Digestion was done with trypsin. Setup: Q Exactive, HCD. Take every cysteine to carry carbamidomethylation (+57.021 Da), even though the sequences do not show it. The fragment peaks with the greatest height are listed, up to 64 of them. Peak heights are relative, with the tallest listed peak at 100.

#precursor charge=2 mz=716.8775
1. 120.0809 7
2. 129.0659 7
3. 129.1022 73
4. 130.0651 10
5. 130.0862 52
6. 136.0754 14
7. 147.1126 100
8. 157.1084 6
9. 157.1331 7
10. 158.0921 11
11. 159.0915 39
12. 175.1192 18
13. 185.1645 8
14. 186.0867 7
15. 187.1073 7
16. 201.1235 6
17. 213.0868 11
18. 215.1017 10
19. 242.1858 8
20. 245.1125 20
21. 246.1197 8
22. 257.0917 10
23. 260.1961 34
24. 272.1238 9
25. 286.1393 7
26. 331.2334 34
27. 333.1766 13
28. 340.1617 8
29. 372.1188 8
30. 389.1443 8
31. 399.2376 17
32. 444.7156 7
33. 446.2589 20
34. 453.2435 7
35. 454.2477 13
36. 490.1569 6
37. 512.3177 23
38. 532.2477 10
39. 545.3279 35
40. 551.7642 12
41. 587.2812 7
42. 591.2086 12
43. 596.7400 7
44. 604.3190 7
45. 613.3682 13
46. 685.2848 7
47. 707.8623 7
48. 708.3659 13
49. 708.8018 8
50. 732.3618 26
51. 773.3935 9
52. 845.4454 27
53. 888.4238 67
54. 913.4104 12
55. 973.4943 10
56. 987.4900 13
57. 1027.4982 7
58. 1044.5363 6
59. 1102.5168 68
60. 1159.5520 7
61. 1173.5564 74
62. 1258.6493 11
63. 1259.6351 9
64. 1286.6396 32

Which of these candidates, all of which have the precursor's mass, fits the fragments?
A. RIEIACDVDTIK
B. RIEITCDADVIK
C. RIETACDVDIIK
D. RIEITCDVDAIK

Answer: D, RIEITCDVDAIK.

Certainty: almost certain, 99%
Identified fragments: y1+ 147.1126; b10+ 1173.5564; y1-H2O+ 129.1022; b9+ 1102.5168; b7+ 888.4238; y1-NH3+ 130.0862; y5+ 545.3279; y2+ 260.1961; y3+ 331.2334; b11+ 1286.6396; b4+ 512.3177; y4+ 446.2589; b3+ 399.2376; b5+ 613.3682; b8+ 987.4900; precursor-NH3++ 708.3659; b9++ 551.7642; a11+ 1258.6493; int. DV 215.1017; b6+ 773.3935; y2-H2O+ 242.1858; b7++ 444.7156; int. VDA 286.1393; b10++ 587.2812; int. DV-CO 187.1073; int. CDVD 490.1569